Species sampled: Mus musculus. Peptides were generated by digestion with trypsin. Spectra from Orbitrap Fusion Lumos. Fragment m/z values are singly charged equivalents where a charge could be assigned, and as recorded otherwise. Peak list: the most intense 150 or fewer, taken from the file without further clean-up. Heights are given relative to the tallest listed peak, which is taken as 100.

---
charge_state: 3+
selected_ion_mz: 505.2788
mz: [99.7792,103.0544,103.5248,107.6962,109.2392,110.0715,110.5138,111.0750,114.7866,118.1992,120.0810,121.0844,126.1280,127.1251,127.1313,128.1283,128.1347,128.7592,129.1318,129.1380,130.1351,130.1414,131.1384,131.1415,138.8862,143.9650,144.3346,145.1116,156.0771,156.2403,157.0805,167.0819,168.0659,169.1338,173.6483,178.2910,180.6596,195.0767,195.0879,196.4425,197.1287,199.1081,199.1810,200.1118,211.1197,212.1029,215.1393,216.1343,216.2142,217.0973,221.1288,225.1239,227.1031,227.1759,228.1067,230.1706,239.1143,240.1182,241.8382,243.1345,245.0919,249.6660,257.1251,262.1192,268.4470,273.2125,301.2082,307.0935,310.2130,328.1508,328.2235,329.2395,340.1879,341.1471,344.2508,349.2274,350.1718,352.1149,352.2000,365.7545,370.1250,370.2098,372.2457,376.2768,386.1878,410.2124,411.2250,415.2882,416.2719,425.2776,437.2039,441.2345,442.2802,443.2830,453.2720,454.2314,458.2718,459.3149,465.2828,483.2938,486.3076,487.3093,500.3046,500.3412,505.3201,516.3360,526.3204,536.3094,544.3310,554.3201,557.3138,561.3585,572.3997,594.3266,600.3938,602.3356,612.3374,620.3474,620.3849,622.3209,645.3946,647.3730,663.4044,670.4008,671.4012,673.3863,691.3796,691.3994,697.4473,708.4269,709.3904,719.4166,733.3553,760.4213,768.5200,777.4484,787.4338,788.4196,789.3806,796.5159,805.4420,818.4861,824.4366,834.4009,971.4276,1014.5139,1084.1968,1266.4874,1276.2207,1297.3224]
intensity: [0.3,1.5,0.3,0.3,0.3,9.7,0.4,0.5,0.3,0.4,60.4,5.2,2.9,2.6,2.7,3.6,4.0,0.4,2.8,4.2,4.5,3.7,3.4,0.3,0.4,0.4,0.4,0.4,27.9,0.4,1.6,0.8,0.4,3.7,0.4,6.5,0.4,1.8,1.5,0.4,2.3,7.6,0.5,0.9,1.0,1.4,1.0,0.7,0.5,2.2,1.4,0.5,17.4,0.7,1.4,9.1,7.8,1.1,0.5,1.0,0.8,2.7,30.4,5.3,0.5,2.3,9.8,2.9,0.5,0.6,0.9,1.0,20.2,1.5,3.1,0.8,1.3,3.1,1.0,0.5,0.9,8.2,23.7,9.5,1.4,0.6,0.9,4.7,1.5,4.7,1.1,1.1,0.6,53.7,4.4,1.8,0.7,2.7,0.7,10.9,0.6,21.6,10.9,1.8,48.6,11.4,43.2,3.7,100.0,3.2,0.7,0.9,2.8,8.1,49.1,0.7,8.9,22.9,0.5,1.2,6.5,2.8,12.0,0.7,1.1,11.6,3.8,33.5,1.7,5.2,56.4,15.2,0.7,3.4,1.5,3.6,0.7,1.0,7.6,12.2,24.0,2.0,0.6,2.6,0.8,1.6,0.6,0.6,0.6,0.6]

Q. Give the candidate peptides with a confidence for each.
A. [TMT6plex]-AAATFNPELITH (prob. 99%)

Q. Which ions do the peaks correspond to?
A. immonium H (110.0715), immonium H M+1 (111.0750), immonium F (120.0810), immonium F M+1 (121.0844), tag reporter (126.1280), tag reporter (127.1251), tag reporter (127.1313), tag reporter (128.1283), tag reporter (128.1347), tag reporter (129.1318), tag reporter (129.1380), tag reporter (130.1351), tag reporter (130.1414), tag reporter (131.1384), tag reporter (131.1415), y1 (156.0771), y1 M+1 (157.0805), int. IT-H2O (197.1287), int. PE-CO (199.1081), int. LI-CO (199.1810), int. PE-CO M+1 (200.1118), int. NP (212.1029), int. IT (215.1393), int. EL-H2O (225.1239), int. PE (227.1031), int. LI (227.1759), int. PE M+1 (228.1067), cleaved tag (230.1706), y2-H2O (239.1143), y2-H2O M+1 (240.1182), int. EL (243.1345), y2 (257.1251), int. FN (262.1192), a1 (273.2125), b1 (301.2082), int. LIT-H2O (310.2130), int. LIT (328.2235), int. PEL (340.1879), int. NPE (341.1471), a2 (344.2508), y3-H2O (352.2000), y3 (370.2098), b2 (372.2457), a3 (415.2882), b3 (443.2830), int. PELI (453.2720), int. NPEL (454.2314), y4-H2O (465.2828), y4 (483.2938), a4 (516.3360), b4-H2O (526.3204), b4 (544.3310), int. PELIT (554.3201), y5-H2O (594.3266), y5 (612.3374), a5 (663.4044), b5-H2O (673.3863), y6-H2O (691.3796), b5 (691.3994), y6 (709.3904), a6 (777.4484), b6-H2O (787.4338), b6-NH3 (788.4196), b6 (805.4420), b8-NH3 (1014.5139)